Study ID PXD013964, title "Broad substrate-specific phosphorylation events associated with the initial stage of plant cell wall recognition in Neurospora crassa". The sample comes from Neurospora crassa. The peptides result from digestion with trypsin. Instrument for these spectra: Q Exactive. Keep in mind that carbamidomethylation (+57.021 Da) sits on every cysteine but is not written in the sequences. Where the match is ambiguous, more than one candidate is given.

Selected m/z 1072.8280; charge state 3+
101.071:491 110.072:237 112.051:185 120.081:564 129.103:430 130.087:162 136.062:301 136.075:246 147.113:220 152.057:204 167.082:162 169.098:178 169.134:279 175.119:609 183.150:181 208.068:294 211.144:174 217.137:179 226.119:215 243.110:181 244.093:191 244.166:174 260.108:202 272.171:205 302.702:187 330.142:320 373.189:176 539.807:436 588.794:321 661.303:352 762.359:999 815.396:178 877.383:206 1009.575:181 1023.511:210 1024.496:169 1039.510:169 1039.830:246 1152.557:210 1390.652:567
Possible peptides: {"LMQSNQIPGLTTEESVPS[Phospho]PLHDPNMSSAR": "tentative"}
Assignments: 762.359 -> y7, 175.119 -> y1, 1390.652 -> y13-H3PO4, 101.071 -> immonium Q, 330.142 -> QSN internal, 110.072 -> immonium H, 1152.557 -> y22-H3PO4 2+, 877.383 -> y8, 217.137 -> a2, 815.396 -> b7, 373.189 -> b3